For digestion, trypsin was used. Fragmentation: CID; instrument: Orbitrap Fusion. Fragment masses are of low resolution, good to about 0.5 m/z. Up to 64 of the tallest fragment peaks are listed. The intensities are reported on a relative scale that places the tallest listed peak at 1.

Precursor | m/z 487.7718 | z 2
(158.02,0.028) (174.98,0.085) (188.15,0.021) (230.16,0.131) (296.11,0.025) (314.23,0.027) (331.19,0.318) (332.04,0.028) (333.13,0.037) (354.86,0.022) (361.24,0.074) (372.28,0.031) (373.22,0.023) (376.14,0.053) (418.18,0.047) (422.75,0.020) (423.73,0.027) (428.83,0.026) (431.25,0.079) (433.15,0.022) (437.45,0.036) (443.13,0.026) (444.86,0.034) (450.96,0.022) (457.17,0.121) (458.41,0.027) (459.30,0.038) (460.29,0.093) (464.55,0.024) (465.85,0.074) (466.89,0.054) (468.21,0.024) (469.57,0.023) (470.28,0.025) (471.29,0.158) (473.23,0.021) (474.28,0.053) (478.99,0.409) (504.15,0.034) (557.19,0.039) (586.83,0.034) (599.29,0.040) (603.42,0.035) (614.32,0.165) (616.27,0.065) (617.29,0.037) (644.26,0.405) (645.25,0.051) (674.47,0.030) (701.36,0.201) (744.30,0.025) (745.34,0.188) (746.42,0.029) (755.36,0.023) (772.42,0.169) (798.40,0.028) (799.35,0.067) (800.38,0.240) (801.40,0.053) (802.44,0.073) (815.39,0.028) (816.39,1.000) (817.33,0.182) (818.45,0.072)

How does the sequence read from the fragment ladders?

The precursor m/z of 487.7718 at charge 2+ translates to a neutral mass of 973.529 Da.

Reading from the C-terminal end, the y series starts at water plus a proton (19.018):
y1 174.98: +155.96 = R
y? 331.19: +156.21 = a mass that would fit R, or G + V
y? 460.29: +129.10 = E
y? 614.32: +154.03 = a mass that would fit G + P
Last y ion to whole peptide (MH+): 360.22 = M with the terminal +229.16

b series | from N-terminus | start H+ (1.007):
b1 361.24: +360.23 = M with the terminal +229.16
b2 418.18: +56.94 = G
b4 644.26: +226.08 = a mass that would fit E + P, or L/I + L/I
b5 701.36: +57.10 = G
b6 800.38: +99.02 = V
Step from the final b ion to the whole peptide (MH+ - H2O): 156.15 = R

Given the precursor mass, the b ion at 418.18 and the y ion at 460.29 break bonds that are 97.07 apart: P

The matched peptide is [TMT6plex]-MGPEGVR, calculated mass 973.522 Da.

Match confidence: confident, 99%
Peak assignments: 478.99 [precursor-H2O^2+], 644.26 [b_4], 331.19 [y_3], 800.38 [b_6], 701.36 [b_5], 772.42 [a_6], 614.32 [y_6], 460.29 [y_4], 174.98 [y_1], 361.24 [b_1], 616.27 [a_4], 801.40 [b_6 iso1], 645.25 [b_4 iso1], 418.18 [b_2], 333.13 [a_1]